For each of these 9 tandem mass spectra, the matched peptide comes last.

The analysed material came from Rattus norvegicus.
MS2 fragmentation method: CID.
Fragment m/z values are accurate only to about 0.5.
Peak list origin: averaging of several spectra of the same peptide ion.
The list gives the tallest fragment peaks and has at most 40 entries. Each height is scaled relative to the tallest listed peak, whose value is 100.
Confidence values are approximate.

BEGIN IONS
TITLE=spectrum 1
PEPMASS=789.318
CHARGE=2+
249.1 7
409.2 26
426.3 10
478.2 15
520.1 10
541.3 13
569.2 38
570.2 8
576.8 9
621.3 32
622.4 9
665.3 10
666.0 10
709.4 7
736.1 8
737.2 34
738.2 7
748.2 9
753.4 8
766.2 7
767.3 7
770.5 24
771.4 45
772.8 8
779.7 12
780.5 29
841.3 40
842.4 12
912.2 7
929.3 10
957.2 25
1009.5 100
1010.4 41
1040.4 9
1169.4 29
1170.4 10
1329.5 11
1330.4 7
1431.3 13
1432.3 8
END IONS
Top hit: Q(-17.03)HC(+57.02)C(+57.02)PAGYTC(+57.02)NVK 0.99
PTMs: cyclisation to pyroglutamate on Q1, carbamidomethylation on C3, carbamidomethylation on C4 and carbamidomethylation on C10
Chemical formula: C64H96N20O21S3
Protein match: Progranulin (Grn, P23785)
Location: 476-488
Ion assignments:
249.1: b2
409.2: b3
520.1: y4
541.3: a4
569.2: b4
570.2: b4 isotope
621.3: y5
622.4: y5 isotope
665.3: y11^2
666.0: b5
737.2: b6
738.2: b6 isotope
780.5: parent-H2O^2
841.3: y7
842.4: y7 isotope
912.2: y8
929.3: a8
957.2: b8
1009.5: y9
1010.4: y9 isotope
1040.4: b9-H2O
1169.4: y10
1170.4: y10 isotope
1329.5: y11
1330.4: y11 isotope
1431.3: b12
1432.3: b12 isotope

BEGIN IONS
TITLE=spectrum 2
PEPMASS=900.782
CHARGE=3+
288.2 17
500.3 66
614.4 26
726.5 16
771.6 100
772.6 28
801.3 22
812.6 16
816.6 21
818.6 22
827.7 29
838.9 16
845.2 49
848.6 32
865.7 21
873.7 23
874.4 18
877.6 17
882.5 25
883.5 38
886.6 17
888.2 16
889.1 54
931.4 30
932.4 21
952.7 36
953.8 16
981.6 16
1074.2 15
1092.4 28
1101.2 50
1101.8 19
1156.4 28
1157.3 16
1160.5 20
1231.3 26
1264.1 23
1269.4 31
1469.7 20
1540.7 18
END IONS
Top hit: TETQELVQQVLSLATQDSDNPDLR 0.90
PTMs: none
Chemical formula: C112H186N32O45
Protein match: AP-1 complex subunit beta-1 (Ap1b1, P52303)
Location: 497-520
Ion assignments:
288.2: y2
500.3: y4
614.4: y5
726.5: b13-H2O^2
801.3: b7
812.6: b15-H2O^2
877.6: y16-H2O^2
886.6: y16^2
931.4: y8
932.4: y8 isotope
1101.2: b20^2
1156.4: b10
1157.3: b10 isotope
1160.5: y10
1231.3: y11
1264.1: b23^2
1269.4: b11
1469.7: b13
1540.7: b14

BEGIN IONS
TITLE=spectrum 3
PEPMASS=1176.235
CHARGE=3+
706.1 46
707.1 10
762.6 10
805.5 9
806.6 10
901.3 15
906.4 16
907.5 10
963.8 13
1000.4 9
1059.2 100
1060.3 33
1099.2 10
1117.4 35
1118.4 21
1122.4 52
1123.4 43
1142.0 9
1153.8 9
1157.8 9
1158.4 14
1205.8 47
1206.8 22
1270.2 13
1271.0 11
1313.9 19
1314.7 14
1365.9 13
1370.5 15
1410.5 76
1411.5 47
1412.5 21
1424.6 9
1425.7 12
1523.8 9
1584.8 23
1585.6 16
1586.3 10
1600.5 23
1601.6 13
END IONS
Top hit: SPFLDEVLSEPWSLSTSQIPQFQIC(+57.02)MFDPK 0.90
PTMs: carbamidomethylation on C25
Chemical formula: C161H240N36O49S2
Protein match: Carnitine O-palmitoyltransferase 1, muscle isoform (Cpt1b, Q63704)
Location: 671-700
Ion assignments:
901.3: b8
963.8: y16^2
1059.2: b19^2
1117.4: b10
1118.4: b10 isotope
1205.8: y20^2
1270.2: y21^2
1313.9: y22^2
1365.9: b24^2
1370.5: y23^2
1410.5: y11
1411.5: y11 isotope
1584.8: b27^2

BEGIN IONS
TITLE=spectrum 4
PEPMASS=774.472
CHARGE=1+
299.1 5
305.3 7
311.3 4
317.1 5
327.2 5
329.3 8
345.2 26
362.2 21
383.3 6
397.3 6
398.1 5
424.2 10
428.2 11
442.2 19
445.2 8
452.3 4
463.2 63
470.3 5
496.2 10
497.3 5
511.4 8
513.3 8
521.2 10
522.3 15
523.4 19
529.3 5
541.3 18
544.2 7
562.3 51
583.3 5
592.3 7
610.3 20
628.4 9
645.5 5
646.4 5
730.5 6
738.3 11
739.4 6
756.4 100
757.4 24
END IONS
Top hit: VIVTGASK 0.99
PTMs: none
Chemical formula: C34H63N9O11
Protein match: 11-beta-hydroxysteroid dehydrogenase 1 (Hsd11b1, P16232)
Location: 33-40
Ion assignments:
345.2: y4-NH3
362.2: y4
442.2: a5
452.3: b5-H2O
463.2: y5
523.4: b6-H2O
541.3: b6
562.3: y6
610.3: b7-H2O
628.4: b7
756.4: parent-H2O

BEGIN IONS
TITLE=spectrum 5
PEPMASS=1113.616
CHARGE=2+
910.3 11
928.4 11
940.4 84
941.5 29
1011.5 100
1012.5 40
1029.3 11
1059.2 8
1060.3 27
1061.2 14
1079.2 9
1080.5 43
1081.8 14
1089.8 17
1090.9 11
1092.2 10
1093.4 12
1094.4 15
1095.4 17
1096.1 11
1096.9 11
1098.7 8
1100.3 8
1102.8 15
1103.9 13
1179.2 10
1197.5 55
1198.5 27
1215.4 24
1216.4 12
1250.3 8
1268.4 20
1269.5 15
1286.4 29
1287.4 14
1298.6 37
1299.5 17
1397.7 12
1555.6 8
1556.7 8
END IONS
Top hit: TLQNTISAVTWAPAAVLGTVGR 0.90
PTMs: none
Chemical formula: C99H164N28O30
Protein match: Perilipin-1 (Plin1, P43884)
Location: 345-366
Ion assignments:
910.3: b9-H2O
928.4: b9
940.4: y10
941.5: y10 isotope
1011.5: y11
1012.5: y11 isotope
1029.3: b10
1197.5: y12
1215.4: b11
1216.4: b11 isotope
1286.4: b12
1287.4: b12 isotope
1298.6: y13
1299.5: y13 isotope
1397.7: y14
1555.6: y16
1556.7: y16 isotope

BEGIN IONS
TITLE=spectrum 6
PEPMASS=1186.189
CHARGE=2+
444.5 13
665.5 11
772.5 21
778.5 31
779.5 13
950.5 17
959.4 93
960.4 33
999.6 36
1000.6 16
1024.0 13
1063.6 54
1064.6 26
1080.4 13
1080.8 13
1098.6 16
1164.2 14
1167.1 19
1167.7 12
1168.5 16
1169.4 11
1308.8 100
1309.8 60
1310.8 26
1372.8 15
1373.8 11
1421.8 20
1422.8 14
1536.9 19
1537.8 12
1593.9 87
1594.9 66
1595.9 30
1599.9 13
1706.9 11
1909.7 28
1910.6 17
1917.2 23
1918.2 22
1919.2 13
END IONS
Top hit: VILEPLIGDLPIVGAVSMFFIK 0.99
PTMs: none
Chemical formula: C115H187N23O28S
Protein match: Extended synaptotagmin-1 (Esyt1, Q9Z1X1)
Location: 237-258
Ion assignments:
665.5: b6
772.5: y6
778.5: b7
779.5: b7 isotope
950.5: b9
959.4: y18^2
999.6: y9
1000.6: y9 isotope
1024.0: y19^2
1063.6: b10
1064.6: b10 isotope
1080.4: y20^2
1098.6: y10
1308.8: y12
1309.8: y12 isotope
1372.8: b13
1373.8: b13 isotope
1421.8: y13
1422.8: y13 isotope
1536.9: y14
1537.8: y14 isotope
1593.9: y15
1594.9: y15 isotope
1599.9: b16
1706.9: y16
1917.2: y18
1918.2: y18 isotope

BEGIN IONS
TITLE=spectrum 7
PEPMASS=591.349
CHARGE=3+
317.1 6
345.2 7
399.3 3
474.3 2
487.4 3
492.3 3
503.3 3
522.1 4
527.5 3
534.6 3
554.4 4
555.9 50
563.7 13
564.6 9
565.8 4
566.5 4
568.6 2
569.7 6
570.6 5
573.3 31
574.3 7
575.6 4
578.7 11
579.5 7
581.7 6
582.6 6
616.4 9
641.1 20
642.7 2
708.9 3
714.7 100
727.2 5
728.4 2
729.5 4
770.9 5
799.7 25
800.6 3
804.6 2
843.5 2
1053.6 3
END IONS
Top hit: SSGIFVKPINIINLEK 0.99
PTMs: none
Chemical formula: C82H138N20O23
Ion assignments:
345.2: b4
474.3: b5-H2O
492.3: b5
503.3: y4
573.3: b6-H2O
574.3: b6-H2O isotope
578.7: b11^2
616.4: y5
641.1: y11^2
714.7: y12^2
729.5: y6
799.7: y14^2
843.5: y7
1053.6: y9

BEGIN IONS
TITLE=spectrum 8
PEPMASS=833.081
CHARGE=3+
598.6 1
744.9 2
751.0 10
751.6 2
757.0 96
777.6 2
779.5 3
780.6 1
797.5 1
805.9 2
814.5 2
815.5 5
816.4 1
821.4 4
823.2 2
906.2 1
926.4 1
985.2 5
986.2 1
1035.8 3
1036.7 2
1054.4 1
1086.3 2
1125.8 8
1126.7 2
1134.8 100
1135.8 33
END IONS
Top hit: TQPTTGTQEASAELRPAAAPESGAR 0.90
PTMs: none
Chemical formula: C102H169N33O40
Ion assignments:
751.0: y23-H2O^3
757.0: y23^3
815.5: b8
816.4: b8 isotope
985.2: y20^2
1035.8: y21^2
1125.8: y23-H2O^2
1134.8: y23^2

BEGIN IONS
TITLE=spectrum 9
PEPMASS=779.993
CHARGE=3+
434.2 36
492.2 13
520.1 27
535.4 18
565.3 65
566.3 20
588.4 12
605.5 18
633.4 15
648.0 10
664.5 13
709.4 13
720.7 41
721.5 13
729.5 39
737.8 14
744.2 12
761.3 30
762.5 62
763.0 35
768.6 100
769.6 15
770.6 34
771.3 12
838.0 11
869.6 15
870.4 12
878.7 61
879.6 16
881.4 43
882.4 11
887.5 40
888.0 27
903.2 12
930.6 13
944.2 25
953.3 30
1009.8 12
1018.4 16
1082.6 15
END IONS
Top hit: QHVDPEGTGGSDNYCNVMMQR 0.99
PTMs: none
Chemical formula: C93H144N30O35S3
Protein match: Ribonuclease 4 (Rnase4, O55004)
Location: 39-59
Ion assignments:
434.2: y3
565.3: y4
566.3: y4 isotope
648.0: b13^2
664.5: y5
709.4: y12^2
729.5: b14^2
737.8: y13^2
838.0: b16^2
881.4: y7
882.4: y7 isotope
887.5: b17^2
953.3: b18^2
1018.4: b19^2
1082.6: b20^2